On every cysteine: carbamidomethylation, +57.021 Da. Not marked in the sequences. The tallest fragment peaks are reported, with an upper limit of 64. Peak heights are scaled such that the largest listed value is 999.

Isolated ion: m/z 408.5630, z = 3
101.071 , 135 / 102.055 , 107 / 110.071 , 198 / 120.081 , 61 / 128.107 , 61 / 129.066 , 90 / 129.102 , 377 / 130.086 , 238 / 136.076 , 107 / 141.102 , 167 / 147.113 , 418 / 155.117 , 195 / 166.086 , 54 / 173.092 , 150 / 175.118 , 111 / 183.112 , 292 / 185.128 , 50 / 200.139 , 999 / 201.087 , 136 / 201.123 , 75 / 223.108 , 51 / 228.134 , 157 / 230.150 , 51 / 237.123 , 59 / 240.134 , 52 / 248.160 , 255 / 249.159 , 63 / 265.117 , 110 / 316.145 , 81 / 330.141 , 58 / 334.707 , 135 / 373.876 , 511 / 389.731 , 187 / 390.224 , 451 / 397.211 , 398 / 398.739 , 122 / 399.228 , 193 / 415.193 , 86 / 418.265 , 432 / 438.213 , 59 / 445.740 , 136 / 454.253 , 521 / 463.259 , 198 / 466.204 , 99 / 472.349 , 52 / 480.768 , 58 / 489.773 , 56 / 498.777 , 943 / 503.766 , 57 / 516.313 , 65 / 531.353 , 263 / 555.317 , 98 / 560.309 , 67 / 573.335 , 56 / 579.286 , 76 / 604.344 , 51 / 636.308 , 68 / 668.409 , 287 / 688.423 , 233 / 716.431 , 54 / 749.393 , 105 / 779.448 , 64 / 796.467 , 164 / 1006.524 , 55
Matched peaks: 101.07 immonium Q, 102.06 immonium E, 110.07 immonium H, 129.10 y1-H2O, 130.09 y1-NH3, 147.11 y1, 173.09 internal AE-CO, 185.13 internal LA, 200.14 a2, 201.09 internal AE, 201.12 y4-NH3(2+), 228.13 b2, 230.15 y2-H2O, 248.16 y2, 334.71 y6(2+), 389.73 y7-H2O(2+), 390.22 y7-NH3(2+), 398.74 y7(2+), 418.27 y4, 454.25 y8-H2O(2+), 463.26 y8(2+), 466.20 internal AEQH, 489.77 y9-H2O(2+), 498.78 y9(2+), 531.35 y5, 555.32 y10(2+), 668.41 y6, 779.45 y7-NH3, 796.47 y7
Rank 1: NLAEQHLGLTK
Confidence: confident, 99%
Intensity explained: 65% | Protein: Spectrin beta chain, non-erythrocytic 1 (SPTBN1, Q01082) | Residues: 239-249 | Species: Homo sapiens | Order not fixed by the main ion series: G8-L9

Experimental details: Organism(s): Homo sapiens. The spectra were recorded with HCD fragmentation.